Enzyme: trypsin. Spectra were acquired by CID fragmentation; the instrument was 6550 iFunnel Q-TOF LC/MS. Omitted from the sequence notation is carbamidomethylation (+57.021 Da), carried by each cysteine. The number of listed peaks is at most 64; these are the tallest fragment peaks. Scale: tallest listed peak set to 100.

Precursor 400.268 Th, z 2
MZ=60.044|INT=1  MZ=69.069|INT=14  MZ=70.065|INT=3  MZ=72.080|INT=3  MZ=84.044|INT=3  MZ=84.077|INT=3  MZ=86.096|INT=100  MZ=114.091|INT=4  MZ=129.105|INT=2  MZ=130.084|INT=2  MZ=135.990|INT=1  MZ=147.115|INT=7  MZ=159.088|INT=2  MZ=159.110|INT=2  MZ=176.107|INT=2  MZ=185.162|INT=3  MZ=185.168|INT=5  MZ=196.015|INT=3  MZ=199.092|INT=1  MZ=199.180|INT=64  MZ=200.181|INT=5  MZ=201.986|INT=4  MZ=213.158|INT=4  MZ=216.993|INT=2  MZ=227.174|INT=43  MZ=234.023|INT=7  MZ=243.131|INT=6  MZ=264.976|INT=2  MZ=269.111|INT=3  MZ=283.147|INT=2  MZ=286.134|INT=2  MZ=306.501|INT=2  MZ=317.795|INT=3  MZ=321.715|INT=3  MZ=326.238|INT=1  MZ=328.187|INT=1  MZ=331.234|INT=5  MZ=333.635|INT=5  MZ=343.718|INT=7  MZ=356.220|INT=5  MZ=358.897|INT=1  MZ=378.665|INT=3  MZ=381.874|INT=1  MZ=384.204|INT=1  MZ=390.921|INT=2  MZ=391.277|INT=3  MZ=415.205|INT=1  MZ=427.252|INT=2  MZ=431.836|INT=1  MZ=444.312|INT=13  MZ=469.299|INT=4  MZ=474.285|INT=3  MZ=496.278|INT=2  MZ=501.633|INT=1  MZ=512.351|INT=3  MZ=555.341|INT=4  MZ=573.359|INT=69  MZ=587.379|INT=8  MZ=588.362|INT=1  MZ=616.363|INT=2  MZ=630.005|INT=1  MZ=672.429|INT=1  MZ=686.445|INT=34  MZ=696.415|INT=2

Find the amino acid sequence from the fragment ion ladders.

For precursor m/z 400.268 and charge 2+: neutral mass 798.521 Da.

y ions read from the C-terminal end; the starting point is water plus a proton (19.018):
y1 147.115: +128.097 = K
y3 331.234: +184.119 = tentatively A + L/I, order unknown
y4 444.312: +113.078 = L/I
y5 573.359: +129.047 = E
y6 686.445: +113.086 = L/I
MH+ minus the last y ion: 113.08 = L/I

b-ion series, N-terminus onward, starting at 1.007 (a proton):
b2 227.174: +226.167 = maybe L/I + L/I
b3 356.220: +129.046 = E
b4 469.299: +113.079 = L/I
The last b ion falls 312.22 short of MH+ minus water, which corresponds to maybe R + R

From these steps alone: LLEL<gap 184.119>K. L is written for L/I.

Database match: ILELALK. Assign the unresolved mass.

- AL: calculated 184.121, observed 184.119
Calculated mass 798.521 Da; observed 798.521 Da.

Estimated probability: 95%
Ions assigned: 147.12: y1; 331.23: y3; 444.31: y4; 573.36: y5; 686.45: y6; 227.17: b2; 356.22: b3; 469.30: b4; 130.08: y1-NH3; 555.34: y5-H2O; 199.18: a2; 243.13: int LE; 427.25: int LELA; 84.04: immonium E-H2O; 86.10: immonium L/I